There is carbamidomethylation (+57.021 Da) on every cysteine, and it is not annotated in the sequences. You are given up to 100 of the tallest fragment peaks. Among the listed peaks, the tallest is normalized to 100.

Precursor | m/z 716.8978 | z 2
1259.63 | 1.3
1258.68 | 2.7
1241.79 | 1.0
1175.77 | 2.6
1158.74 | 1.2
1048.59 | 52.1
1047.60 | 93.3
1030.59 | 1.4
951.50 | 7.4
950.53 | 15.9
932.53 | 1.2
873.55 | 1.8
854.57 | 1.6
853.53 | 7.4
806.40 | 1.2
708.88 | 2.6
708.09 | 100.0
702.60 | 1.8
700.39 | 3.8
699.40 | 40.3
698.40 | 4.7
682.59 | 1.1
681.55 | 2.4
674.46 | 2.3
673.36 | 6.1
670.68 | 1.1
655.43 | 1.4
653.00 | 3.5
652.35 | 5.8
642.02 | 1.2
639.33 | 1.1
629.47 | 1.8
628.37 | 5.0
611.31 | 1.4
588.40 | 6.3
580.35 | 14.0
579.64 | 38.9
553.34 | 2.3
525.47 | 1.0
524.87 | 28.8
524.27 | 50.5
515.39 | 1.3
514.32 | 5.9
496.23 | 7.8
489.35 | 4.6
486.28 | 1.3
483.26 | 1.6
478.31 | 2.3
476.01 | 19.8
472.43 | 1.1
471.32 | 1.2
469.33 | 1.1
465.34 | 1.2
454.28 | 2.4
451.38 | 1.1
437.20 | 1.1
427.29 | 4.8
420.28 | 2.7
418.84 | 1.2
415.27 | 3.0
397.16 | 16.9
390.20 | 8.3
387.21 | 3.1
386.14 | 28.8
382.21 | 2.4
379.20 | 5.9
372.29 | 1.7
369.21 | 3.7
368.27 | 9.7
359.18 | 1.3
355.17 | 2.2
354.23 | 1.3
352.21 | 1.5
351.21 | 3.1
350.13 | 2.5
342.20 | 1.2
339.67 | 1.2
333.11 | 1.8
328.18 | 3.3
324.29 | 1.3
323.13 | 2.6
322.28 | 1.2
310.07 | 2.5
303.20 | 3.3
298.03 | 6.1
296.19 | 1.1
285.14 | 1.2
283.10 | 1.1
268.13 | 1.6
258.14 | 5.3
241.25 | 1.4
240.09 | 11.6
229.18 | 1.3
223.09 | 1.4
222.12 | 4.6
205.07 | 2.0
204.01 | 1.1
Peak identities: [(240.09, "b(2)-H2O"), (258.14, "b(2)"), (368.27, "b(3)-H2O"), (386.14, "b(3)"), (387.21, "b(3) M+1"), (427.29, "y(7)^2"), (476.01, "y(8)^2"), (496.23, "y(4)-H2O"), (514.32, "y(4)"), (515.39, "y(4) M+1"), (524.27, "y(9)^2"), (580.35, "b(5)"), (588.40, "y(10)^2"), (628.37, "y(5)"), (629.47, "y(5) M+1"), (652.35, "y(11)^2"), (708.09, "prec-H2O^2"), (853.53, "y(7)"), (854.57, "y(7) M+1"), (950.53, "y(8)"), (951.50, "y(8) M+1"), (1047.60, "y(9)"), (1048.59, "y(9) M+1"), (1175.77, "y(10)"), (1258.68, "b(11)"), (1259.63, "b(11) M+1")]
Peptide call: EKQPPPKNPLER
Match confidence: near certain
Mods: none | Chemical formula: C63H105N19O19 | Monoisotopic mass: 1431.7834 Da | Error: -1.6 ppm | Cleavages seen: 8 of 11 | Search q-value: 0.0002 | Protein: Large ribosomal subunit protein uL29m (Tb09.160.5240, Q38EM7) | Location: 263-274 | Neutral mass: 1431.781 Da | Residues the ladder does not order: P6-K7, P9-E11

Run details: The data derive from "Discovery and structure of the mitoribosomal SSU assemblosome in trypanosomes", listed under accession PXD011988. The sample material stems from Trypanosoma brucei brucei TREU927. Sample conditions: strain: TREU927; material: affinity-purified mitoribosomal small subunit assembly intermediate. The digesting enzyme was trypsin. Mass spectrometer: LTQ Orbitrap Elite. MS2 resolution: low (0.5 m/z tolerance).